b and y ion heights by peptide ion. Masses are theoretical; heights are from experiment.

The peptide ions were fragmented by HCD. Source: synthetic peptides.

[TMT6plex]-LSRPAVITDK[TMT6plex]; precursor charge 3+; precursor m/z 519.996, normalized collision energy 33
293.697 333 b(3)++
376.276 555 y(1)
427.276 111 b(6)++
483.819 111 b(7)++
491.303 333 y(2)
591.856 888 b(9)++
592.350 999 y(3)
608.367 111 y(9)++
705.434 444 y(4)
972.593 222 y(7)

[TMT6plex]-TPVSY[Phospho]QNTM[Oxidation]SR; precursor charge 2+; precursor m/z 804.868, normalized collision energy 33
175.119 120 y(1)
262.151 80 y(2)
331.218 999 b(1)
409.186 20 y(3)
510.234 30 y(4)
527.339 130 b(3)
614.371 40 b(4)
624.277 20 y(5)
639.763 80 y(10)++
752.336 20 y(6)
857.401 20 b(5)
985.459 40 b(6)
995.365 10 y(7)
1082.397 50 y(8)
1099.502 40 b(7)
1200.550 10 b(8)
1278.518 200 y(10)
1434.617 10 b(10)

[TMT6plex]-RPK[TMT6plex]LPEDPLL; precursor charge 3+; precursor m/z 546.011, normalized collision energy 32
132.102 166 y(1)
342.239 222 y(3)
477.337 55 b(4)++
590.384 111 b(6)++
647.898 999 b(7)++
696.424 222 b(8)++
752.966 277 b(9)++